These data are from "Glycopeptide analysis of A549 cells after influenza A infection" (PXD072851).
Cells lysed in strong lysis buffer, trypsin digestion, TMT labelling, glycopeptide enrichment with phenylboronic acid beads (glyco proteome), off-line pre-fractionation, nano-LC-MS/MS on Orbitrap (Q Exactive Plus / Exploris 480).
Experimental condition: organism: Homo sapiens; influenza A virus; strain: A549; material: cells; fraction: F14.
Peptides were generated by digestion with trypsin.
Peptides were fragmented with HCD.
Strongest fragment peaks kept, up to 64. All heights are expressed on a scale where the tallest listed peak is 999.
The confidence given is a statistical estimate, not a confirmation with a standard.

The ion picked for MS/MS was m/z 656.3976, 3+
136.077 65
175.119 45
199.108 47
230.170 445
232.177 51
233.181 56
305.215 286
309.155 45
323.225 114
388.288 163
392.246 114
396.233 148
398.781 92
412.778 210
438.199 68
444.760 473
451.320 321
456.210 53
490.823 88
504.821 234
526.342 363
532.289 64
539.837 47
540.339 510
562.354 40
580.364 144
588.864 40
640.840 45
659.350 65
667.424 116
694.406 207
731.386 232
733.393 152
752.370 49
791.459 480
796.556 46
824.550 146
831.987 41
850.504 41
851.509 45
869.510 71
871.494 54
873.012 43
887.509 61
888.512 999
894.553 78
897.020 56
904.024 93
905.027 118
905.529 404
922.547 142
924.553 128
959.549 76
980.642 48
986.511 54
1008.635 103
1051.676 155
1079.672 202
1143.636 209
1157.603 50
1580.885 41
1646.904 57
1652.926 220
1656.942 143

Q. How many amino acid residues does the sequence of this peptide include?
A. Peptide length = 10 residues.

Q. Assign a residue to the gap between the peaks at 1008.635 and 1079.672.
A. With a residue mass of 71.037, alanine (A) matches the gap of 71.037.

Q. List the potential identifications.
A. [TMTpro]-SK[TMTpro]PSAPPNEK[TMTpro]
Match probability: 0.99

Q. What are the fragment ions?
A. 451.32 = y1; 580.36 = y2; 694.41 = y3; 791.46 = y4; 396.23 = y4^2+; 888.51 = y5; 444.76 = y5^2+; 959.55 = y6; 1143.64 = y8; 392.25 = b1; 824.55 = b2; 412.78 = b2^2+; 1008.64 = b4; 504.82 = b4^2+; 1079.67 = b5; 540.34 = b5^2+; 588.86 = b6^2+; 562.35 = y2-H2O; 796.56 = a2; 980.64 = a4; 1051.68 = a5; 309.16 = int. PPN; 438.20 = int. PPNE; 305.22 = tag ion